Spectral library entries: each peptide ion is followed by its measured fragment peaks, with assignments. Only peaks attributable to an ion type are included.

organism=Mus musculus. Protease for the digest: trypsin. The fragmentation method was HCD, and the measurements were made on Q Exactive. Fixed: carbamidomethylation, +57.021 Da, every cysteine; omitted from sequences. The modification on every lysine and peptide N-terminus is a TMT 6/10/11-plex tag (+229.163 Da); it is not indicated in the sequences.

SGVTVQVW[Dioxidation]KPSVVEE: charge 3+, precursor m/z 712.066
101.072  77 = immonium Q,
102.055  104 = immonium E,
148.061  151 = y1,
230.170  999 = whole tag,
259.093  469 = y2-H2O,
266.150  186 = int(PSV-H2O),
277.104  66 = y2,
284.161  173 = int(PSV),
317.202  70 = b1,
374.224  151 = b2,
376.171  24 = y3,
383.229  46 = int(PSVV),
445.298  136 = a3,
473.292  297 = b3,
512.272  48 = int(PSVVE),
556.329  349 = b4-H2O,
574.340  494 = b4,
645.413  67 = a5,
655.396  56 = b5-H2O,
659.324  25 = y6,
673.408  196 = b5,
675.405  59 = int(VW[Dioxidation]K),
738.434  199 = b9^2,
801.466  165 = b6,
821.476  31 = b11-H2O^2,
830.469  60 = b11^2,
900.535  68 = b7,
1090.606  16 = a8,
1118.600  23 = b8
How sure: 90%

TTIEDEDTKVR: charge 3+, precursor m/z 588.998
102.055  65 = immonium E,
112.087  45 = immonium R-NH3,
158.093  94 = y1-NH3,
175.119  521 = y1,
230.171  999 = whole tag,
257.161  28 = y2-NH3,
274.188  56 = y2,
303.223  95 = a1,
331.219  140 = b1,
366.750  651 = y4^2,
415.257  52 = y5-H2O^2,
424.264  102 = y5^2,
432.266  222 = b2,
479.780  49 = y6-H2O^2,
488.785  416 = y6^2,
517.354  58 = a3,
545.351  107 = b3,
546.299  61 = y7^2,
646.400  28 = a4,
674.393  162 = b4,
717.888  69 = y10^2,
718.386  72 = y10^2 isotope,
732.495  88 = y4,
746.398  81 = b9^2,
789.419  301 = b5,
918.463  60 = b6,
976.562  57 = y6,
1033.488  132 = b7
How sure: 99%

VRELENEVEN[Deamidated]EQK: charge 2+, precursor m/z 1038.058
230.171  719 = whole tag,
301.244  49 = a1,
329.239  47 = b1,
376.276  391 = y1,
468.315  17 = b2-NH3,
485.341  67 = b2,
486.325  59 = y2-H2O,
487.306  71 = y2-NH3,
504.335  289 = y2,
550.305  20 = b7^2,
597.357  58 = b3-NH3,
599.838  18 = b8^2,
614.380  54 = b3,
615.367  207 = y3-H2O,
633.378  999 = y3,
699.472  15 = a4,
710.442  50 = b4-NH3,
721.872  51 = b10^2,
722.372  58 = b10^2 isotope,
727.469  20 = b4,
748.404  206 = y4,
828.512  42 = a5,
839.483  35 = b5-NH3,
856.510  130 = b5,
859.435  21 = y5-H2O,
865.427  14 = y12-NH3^2,
877.448  51 = y5,
959.495  17 = y6-NH3,
970.555  52 = b6,
1029.052  53 = prec-H2O^2,
1029.548  190 = prec-NH3^2,
1071.604  51 = a7,
1082.579  19 = b7-NH3,
1099.595  73 = b7,
1181.644  17 = b8-NH3,
1198.668  20 = b8,
1219.606  20 = y8,
1299.709  67 = a9,
1327.705  111 = b9,
1424.711  18 = b10-H2O,
1425.711  62 = b10-NH3,
1442.735  477 = b10,
1461.730  23 = y10,
1571.780  15 = b11,
1572.774  43 = y11-H2O
How sure: 99%